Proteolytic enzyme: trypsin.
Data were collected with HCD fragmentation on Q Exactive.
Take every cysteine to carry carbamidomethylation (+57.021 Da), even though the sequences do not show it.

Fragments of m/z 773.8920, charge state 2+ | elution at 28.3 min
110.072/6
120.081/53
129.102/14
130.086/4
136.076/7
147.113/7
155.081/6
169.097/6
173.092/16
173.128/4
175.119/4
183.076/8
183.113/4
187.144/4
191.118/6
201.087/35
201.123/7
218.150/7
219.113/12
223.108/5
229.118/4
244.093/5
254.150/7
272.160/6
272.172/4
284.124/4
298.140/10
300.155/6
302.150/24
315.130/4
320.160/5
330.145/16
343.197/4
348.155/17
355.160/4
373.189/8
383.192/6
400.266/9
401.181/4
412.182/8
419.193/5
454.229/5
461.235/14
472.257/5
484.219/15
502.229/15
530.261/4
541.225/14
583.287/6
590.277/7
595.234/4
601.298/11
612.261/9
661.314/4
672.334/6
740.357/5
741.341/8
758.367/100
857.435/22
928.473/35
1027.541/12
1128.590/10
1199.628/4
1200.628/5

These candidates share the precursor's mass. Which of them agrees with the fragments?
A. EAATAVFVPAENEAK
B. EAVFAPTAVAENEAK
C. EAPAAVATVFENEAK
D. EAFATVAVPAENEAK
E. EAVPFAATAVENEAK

D, that is, EAFATVAVPAENEAK.

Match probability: 99%
Assigned peaks:
147.113: y1
218.150: y2
461.235: y4
590.277: y5
661.314: y6
758.367: y7
857.435: y8
928.473: y9
1027.541: y10
1128.590: y11
1199.628: y12
201.087: b2
348.155: b3
419.193: b4
129.102: y1-H2O
130.086: y1-NH3
201.123: y2-NH3
740.357: y7-H2O
741.341: y7-NH3
183.076: b2-H2O
330.145: b3-H2O
401.181: b4-H2O
502.229: b5-H2O
601.298: b6-H2O
672.334: b7-H2O
173.092: a2
320.160: a3
169.097: internal PA
191.118: internal AF-CO
219.113: internal AF
244.093: internal EN
254.150: internal ATV-H2O
272.160: internal ATV
298.140: internal PAE
315.130: internal AEN
343.197: internal ATVA
412.182: internal PAEN
541.225: internal PAENE
612.261: internal PAENEA
120.081: F immonium
1200.628: y12 isotope